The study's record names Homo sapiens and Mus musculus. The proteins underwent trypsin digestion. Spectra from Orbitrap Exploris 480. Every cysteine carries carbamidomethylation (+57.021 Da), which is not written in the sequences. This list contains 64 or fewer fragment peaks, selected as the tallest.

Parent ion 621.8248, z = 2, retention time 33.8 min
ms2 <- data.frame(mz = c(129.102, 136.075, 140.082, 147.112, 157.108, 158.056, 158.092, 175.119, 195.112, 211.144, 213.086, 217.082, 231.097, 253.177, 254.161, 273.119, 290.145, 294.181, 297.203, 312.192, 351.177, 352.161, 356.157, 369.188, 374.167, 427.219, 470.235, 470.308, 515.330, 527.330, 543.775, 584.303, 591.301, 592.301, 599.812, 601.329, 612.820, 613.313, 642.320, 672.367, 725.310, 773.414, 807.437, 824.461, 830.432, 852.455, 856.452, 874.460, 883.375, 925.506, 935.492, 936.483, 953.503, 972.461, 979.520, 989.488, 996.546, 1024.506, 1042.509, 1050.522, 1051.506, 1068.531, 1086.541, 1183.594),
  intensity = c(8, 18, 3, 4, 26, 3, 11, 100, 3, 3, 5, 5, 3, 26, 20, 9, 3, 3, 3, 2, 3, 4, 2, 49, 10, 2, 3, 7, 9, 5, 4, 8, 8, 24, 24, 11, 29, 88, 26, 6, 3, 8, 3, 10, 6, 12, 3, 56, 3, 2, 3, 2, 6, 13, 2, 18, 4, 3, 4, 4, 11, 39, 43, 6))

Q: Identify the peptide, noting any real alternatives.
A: RPDTTAPLTDR - confident, 99%

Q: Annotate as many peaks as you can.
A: y(1) at 175.119; y(2) at 290.145; y(5) at 601.329; y(6) at 672.367; y(7) at 773.414; y(8) at 874.460; y(9) at 989.488; y(10) at 1086.541; y(10)²⁺ at 543.775; b(2) at 254.161; b(3) at 369.188; b(4) at 470.235; b(6) at 642.320; b(8) at 852.455; b(9) at 953.503; b(10) at 1068.531; y(1)-H2O at 157.108; y(1)-NH3 at 158.092; y(2)-NH3 at 273.119; y(3)-NH3 at 374.167; y(5)-NH3 at 584.303; y(8)-H2O at 856.452; y(9)-NH3 at 972.461; b(3)-H2O at 351.177; b(3)-NH3 at 352.161; b(9)-H2O at 935.492; b(9)-NH3 at 936.483; b(10)-H2O at 1050.522; b(10)-NH3 at 1051.506; a(8) at 824.461; a(9) at 925.506; precursor-H2O²⁺ at 612.820; precursor-NH3²⁺ at 613.313; PL internal at 211.144; PD internal at 213.086; DT internal at 217.082; PLT-H2O internal at 294.181; PLT internal at 312.192; PLTD internal at 427.219

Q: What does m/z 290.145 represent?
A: Peak m/z 290.145 -> y(2): the last 2 residues (DR), charge 1+.

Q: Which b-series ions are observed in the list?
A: b2, b3, b4, b6, b8, b9 and b10.